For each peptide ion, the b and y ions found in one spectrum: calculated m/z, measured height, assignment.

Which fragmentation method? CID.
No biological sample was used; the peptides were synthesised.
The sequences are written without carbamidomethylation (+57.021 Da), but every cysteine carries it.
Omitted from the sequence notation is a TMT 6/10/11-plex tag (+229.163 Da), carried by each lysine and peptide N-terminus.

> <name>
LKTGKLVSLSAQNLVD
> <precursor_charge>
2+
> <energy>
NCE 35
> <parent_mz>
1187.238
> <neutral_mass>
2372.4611
Ion m/z	Int.	ion
700.512	8	b2
758.016	14	b8^2+
801.560	4	b3
814.558	9	b9^2+
858.581	20	b4
859.452	2	y8
893.592	12	b11^2+
946.484	1	y9
957.621	37	b12^2+
1014.643	100	b13^2+
1016.114	5	y15^2+
1071.185	51	b14^2+
1120.719	55	b15^2+
1158.636	4	y11
1215.839	5	b5
1328.923	6	b6
1427.992	13	b7
1515.024	3	b8
1515.894	2	y12
1572.916	2	y13
1628.108	4	b9
1673.964	1	y14
1715.140	2	b10
1786.177	2	b11

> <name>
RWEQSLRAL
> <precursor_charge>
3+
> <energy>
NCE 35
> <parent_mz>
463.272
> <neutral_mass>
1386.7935
Ion m/z	Int.	ion
132.102	4	y1
180.124	2	y3^2+
193.639	9	b1^2+
203.139	11	y2
286.679	9	b2^2+
344.211	24	y6^2+
351.200	100	b3^2+
359.240	20	y3
386.271	22	b1
408.732	4	y7^2+
415.230	36	b4^2+
458.746	5	b5^2+
472.324	29	y4
501.772	16	y8^2+
515.288	49	b6^2+
559.356	95	y5
572.351	40	b2
593.338	4	b7^2+
628.857	9	b8^2+
687.415	65	y6
701.393	11	b3
816.457	5	y7
916.484	2	b5
1002.537	5	y8

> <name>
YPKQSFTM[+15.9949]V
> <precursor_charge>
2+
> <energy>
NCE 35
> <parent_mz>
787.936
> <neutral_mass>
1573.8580
Ion m/z	Int.	ion
265.122	1	y2
366.169	6	y3
393.234	55	b1
488.305	12	b4^2+
531.821	11	b5^2+
543.297	1	y7^2+
591.823	26	y8^2+
600.270	2	y5
605.355	47	b6^2+
655.879	100	b7^2+
728.328	3	y6
729.397	40	b8^2+
847.544	7	b3
975.603	9	b4
1062.635	5	b5
1085.586	2	y7
1182.639	71	y8
1209.703	9	b6
1310.751	5	b7

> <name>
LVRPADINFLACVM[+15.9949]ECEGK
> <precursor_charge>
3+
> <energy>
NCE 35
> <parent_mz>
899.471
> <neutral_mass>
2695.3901
Ion m/z	Int.	ion
343.254	13	b1
376.276	35	y1
433.297	39	y2
441.274	39	b6^2+
442.323	13	b2
499.728	4	y6^2+
554.837	17	b8^2+
562.340	22	y3
598.424	9	b3
629.277	43	y8^2+
664.796	4	y9^2+
684.914	52	b10^2+
720.432	4	b11^2+
721.338	100	y10^2+
722.370	61	y4
766.514	9	b5
794.872	4	y11^2+
800.448	9	b12^2+
849.982	22	b13^2+
851.413	74	y5
881.541	57	b6
923.499	35	b14^2+
988.021	48	b15^2+
994.625	4	b7
998.448	48	y6
1049.994	4	y16^2+
1068.036	9	b16^2+
1097.517	22	y7
1108.668	9	b8
1128.045	9	y17^2+
1132.557	35	b17^2+
1161.068	9	b18^2+
1177.579	9	y18^2+
1255.736	13	b9
1257.547	22	y8
1328.585	17	y9
1368.820	13	b10
1439.857	22	b11
1441.669	9	y10
1698.956	4	b13
1815.864	4	y13

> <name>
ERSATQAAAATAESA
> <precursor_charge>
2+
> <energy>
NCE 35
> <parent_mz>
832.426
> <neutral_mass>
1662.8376
Ion m/z	Int.	ion
359.213	2	b1
478.214	4	y5
487.267	6	b7^2+
515.314	2	b2
522.785	12	b8^2+
549.251	4	y6
558.304	31	b9^2+
593.823	33	b10^2+
602.346	3	b3
620.289	2	y7
644.346	34	b11^2+
673.383	2	b4
679.865	25	b12^2+
691.326	3	y8
744.386	100	b13^2+
762.363	1	y9
774.431	9	b5
787.902	44	b14^2+
902.489	6	b6
973.526	8	b7
991.469	1	y11
1044.564	13	b8
1115.601	15	b9
1186.638	15	b10
1287.685	4	b11
1305.639	2	y14
1358.723	4	b12
1487.765	1	b13

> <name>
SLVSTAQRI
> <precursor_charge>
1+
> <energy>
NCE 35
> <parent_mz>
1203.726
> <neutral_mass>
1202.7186
Ion m/z	Int.	ion
416.262	1	y3
430.286	18	b2
487.299	4	y4
529.355	48	b3
588.346	8	y5
616.387	24	b4
675.378	5	y6
717.434	34	b5
774.447	6	y7
788.472	39	b6
887.531	10	y8
916.530	60	b7
1072.631	100	b8

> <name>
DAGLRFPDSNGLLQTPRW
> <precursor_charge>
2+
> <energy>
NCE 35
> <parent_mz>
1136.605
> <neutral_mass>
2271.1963
Ion m/z	Int.	ion
345.197	2	b1
458.251	2	y3
559.299	1	y4
586.340	1	b4
742.441	2	b5
800.441	1	y6
857.460	2	b14^2+
889.509	2	b6
900.481	2	y15^2+
907.984	2	b15^2+
913.525	1	y7
928.992	1	y16^2+
956.510	6	b16^2+
964.510	100	y17^2+
970.547	2	y8
986.562	2	b7
1034.561	11	b17^2+
1084.590	5	y9
1101.589	33	b8
1171.622	31	y10
1383.702	4	y12
1530.770	3	y13

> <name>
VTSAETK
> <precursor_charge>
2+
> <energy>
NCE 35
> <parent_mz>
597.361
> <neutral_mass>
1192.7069
Ion m/z	Int.	ion
329.239	28	b1
376.276	24	y1
430.286	15	b2
433.245	5	y6^2+
477.323	37	y2
517.318	10	b3
588.355	100	b4
606.366	10	y3
677.403	17	y4
717.398	28	b5
764.435	21	y5
818.446	9	b6
865.483	68	y6

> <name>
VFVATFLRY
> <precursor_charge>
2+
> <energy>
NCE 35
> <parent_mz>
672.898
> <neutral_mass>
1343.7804
Ion m/z	Int.	ion
329.239	31	b1
338.182	2	y2
451.266	3	y3
476.307	28	b2
575.375	27	b3
582.361	72	b8^2+
598.335	6	y4
646.413	22	b4
699.382	11	y5
747.460	30	b5
770.420	34	y6
869.488	30	y7
894.529	25	b6
1007.613	20	b7
1016.556	100	y8

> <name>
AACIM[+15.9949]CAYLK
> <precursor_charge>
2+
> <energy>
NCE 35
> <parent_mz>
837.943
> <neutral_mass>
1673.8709
Ion m/z	Int.	ion
301.207	36	b1
372.244	35	b2
376.276	100	y1
489.360	69	y2
515.767	2	y6^2+
532.275	63	b3
645.359	79	b4
652.423	65	y3
687.843	2	y9^2+
723.460	44	y4
792.395	62	b5
883.491	61	y5
952.425	16	b6
1023.462	33	b7
1030.526	46	y6
1143.610	20	y7
1186.526	48	b8
1299.610	60	b9
1303.641	27	y8
1374.678	34	y9

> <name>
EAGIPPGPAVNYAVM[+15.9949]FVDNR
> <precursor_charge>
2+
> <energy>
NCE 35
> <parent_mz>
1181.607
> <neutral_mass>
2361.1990
Ion m/z	Int.	ion
359.213	7	b1
404.189	1	y3
430.250	12	b2
487.271	56	b3
503.257	2	y4
600.355	100	b4
650.326	3	y5
697.408	5	b5
794.461	1	b6
797.361	3	y6
833.406	4	y15^2+
851.482	5	b7
881.933	79	y16^2+
896.429	2	y7
938.475	2	y17^2+
948.535	1	b8
966.985	4	y18^2+
967.467	4	y8
1019.572	3	b9
1118.641	6	b10
1130.530	5	y9
1232.684	2	b11
1244.573	5	y10
1343.641	4	y11
1395.747	2	b12
1466.784	3	b13
1511.731	5	y13
1565.853	5	b14
1568.753	14	y14
1665.805	9	y15
1712.888	1	b15
1762.858	96	y16
1932.964	3	y18

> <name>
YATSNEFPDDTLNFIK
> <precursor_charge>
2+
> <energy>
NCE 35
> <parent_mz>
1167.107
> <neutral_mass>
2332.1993
Ion m/z	Int.	ion
376.276	24	y1
393.234	11	b1
464.271	12	b2
489.360	13	y2
565.318	14	b3
636.428	16	y3
652.350	10	b4
719.893	1	y10^2+
750.471	18	y4
766.393	19	b5
784.414	2	y11^2+
863.555	11	y5
895.436	77	b6
935.475	2	y14^2+
964.603	71	y6
1042.504	96	b7
1079.630	54	y7
1139.557	7	b8
1194.657	4	y8
1254.584	45	b9
1291.710	100	y9
1369.611	49	b10
1438.778	35	y10
1470.659	5	b11
1567.821	8	y11
1583.743	9	b12
1681.864	9	y12
1697.786	7	b13
1768.896	11	y13
1844.854	9	b14
1869.943	7	y14
1940.980	11	y15
1957.938	17	b15

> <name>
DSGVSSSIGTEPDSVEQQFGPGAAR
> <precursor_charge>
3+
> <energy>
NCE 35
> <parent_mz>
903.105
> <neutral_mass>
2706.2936
Ion m/z	Int.	ion
317.193	4	y3
345.197	12	b1
402.212	3	y8^2+
432.229	1	b2
466.241	5	y9^2+
471.267	39	y5
489.251	5	b3
528.289	75	y6
530.762	5	y10^2+
580.296	3	y11^2+
588.319	21	b4
623.812	5	y12^2+
675.351	52	b5
729.852	100	y14^2+
762.383	13	b6
794.374	13	y15^2+
803.416	27	y8
844.897	9	y16^2+
849.415	32	b7
873.408	38	y17^2+
929.950	4	y18^2+
931.474	23	y9
962.499	48	b8
973.466	4	y19^2+
1019.521	13	b9
1060.517	39	y10
1110.032	25	y22^2+
1120.568	22	b10
1138.543	5	y23^2+
1159.585	8	y11
1182.059	12	y24^2+
1246.617	3	y12
1249.611	91	b11
1361.644	3	y13
1458.697	38	y14
1461.691	8	b13
1587.740	4	y15
1647.791	10	b15
1776.834	4	b16